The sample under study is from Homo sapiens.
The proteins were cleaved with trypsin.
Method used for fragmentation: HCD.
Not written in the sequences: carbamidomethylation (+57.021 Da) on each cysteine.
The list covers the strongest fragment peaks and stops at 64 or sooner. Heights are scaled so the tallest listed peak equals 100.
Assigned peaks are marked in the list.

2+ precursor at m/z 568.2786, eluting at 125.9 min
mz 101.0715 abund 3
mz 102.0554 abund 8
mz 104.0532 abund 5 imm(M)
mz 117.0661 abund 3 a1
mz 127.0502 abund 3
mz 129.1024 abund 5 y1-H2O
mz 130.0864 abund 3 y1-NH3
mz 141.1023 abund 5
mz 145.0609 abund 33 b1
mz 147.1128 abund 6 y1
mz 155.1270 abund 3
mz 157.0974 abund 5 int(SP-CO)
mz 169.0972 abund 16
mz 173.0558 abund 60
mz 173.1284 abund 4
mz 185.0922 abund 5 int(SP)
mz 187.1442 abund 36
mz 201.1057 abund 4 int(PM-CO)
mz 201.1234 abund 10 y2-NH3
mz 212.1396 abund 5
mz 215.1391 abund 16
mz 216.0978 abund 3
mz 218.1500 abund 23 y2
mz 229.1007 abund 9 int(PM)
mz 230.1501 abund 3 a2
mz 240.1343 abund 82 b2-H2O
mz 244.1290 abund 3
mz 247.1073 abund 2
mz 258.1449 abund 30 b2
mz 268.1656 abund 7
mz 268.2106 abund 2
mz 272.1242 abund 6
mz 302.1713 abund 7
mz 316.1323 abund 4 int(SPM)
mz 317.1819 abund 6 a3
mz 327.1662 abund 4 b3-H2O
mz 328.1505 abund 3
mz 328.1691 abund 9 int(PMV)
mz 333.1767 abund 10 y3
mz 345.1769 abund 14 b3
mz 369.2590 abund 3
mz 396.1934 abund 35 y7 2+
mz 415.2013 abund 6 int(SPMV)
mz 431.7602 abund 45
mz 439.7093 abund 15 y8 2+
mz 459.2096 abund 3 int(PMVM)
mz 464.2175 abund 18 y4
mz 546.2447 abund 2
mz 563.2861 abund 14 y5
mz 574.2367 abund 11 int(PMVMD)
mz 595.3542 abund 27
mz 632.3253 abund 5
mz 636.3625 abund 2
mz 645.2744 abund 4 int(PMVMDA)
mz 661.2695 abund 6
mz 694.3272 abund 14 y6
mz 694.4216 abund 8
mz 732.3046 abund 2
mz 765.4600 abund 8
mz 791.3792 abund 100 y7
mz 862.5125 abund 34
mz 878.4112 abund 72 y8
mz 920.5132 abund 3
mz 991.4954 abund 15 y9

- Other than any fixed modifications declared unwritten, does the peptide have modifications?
  Yes. On the peptide: carbamylation on the N-terminus.

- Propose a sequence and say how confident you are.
  [Carbamyl]-TISPMVMDAK
Confidence: 0.99
Alternative assignments: none

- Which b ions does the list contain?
  b1, b2 and b3.

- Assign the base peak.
  The peak at m/z 791.3792 comes from y7, that is, the last 7 residues (PMVMDAK), charge 1+.